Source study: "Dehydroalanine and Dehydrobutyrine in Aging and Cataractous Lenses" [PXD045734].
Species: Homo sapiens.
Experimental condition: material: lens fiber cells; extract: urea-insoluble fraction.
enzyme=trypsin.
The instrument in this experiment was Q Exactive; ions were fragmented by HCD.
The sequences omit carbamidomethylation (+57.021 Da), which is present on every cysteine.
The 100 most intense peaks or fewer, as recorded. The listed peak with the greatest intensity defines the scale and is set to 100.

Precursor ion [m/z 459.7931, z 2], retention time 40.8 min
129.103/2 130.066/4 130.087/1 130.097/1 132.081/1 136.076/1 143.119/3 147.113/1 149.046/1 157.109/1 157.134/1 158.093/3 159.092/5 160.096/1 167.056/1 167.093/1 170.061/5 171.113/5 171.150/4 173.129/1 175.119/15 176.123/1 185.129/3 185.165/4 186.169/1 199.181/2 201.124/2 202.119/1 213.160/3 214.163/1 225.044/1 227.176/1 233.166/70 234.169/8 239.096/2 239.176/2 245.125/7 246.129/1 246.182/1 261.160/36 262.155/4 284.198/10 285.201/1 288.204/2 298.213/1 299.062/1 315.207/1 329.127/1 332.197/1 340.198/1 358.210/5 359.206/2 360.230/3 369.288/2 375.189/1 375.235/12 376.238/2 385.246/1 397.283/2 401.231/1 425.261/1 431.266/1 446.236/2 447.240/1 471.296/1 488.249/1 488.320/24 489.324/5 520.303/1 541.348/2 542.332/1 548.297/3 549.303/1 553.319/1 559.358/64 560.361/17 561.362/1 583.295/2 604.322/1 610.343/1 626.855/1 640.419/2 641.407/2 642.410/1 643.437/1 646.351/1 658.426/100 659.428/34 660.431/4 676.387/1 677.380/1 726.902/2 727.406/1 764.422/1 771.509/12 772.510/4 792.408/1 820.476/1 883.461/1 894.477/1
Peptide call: FLVALISR 99%
PTMs: none
Calculated monoisotopic mass: 917.5698 Da
Precursor error: +2.0 ppm
Explained intensity: 86%
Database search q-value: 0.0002
From protein: Phosphatidylinositide phosphatase SAC2 (INPP5F, Q9Y2H2)
Protein positions: 276-283
Protein's organism: Homo sapiens
Interpreted peaks: 143.12 is internal-VA-CO, 157.11 is y1-H2O, 157.13 is internal-AL-CO, 158.09 is y1-NH3, 171.11 is internal-VA, 173.13 is internal-IS-CO, 175.12 is y1, 176.12 is y1 isotope, 185.13 is internal-AL, 185.17 is internal-LV-CO, 186.17 is internal-LV-CO isotope, 199.18 is internal-LI-CO, 201.12 is internal-IS, 213.16 is internal-LV, 214.16 is internal-LV isotope, 227.18 is internal-LI, 233.17 is a2, 234.17 is a2 isotope, 245.13 is y2-NH3, 246.13 is y2-NH3 isotope, 261.16 is b2, 284.20 is internal-LVA, 285.20 is internal-LVA isotope, 298.21 is internal-ALI, 358.21 is y3-NH3, 360.23 is b3, 375.24 is y3, 376.24 is y3 isotope, 385.25 is internal-ALIS, 397.28 is internal-LVAL, 431.27 is b4, 471.30 is y4-NH3, 488.32 is y4, 489.32 is y4 isotope, 541.35 is y5-H2O, 542.33 is y5-NH3, 559.36 is y5, 560.36 is y5 isotope, 561.36 is y5 2nd isotope, 640.42 is y6-H2O, 658.43 is y6, 659.43 is y6 isotope, 660.43 is y6 2nd isotope, 771.51 is y7, 772.51 is y7 isotope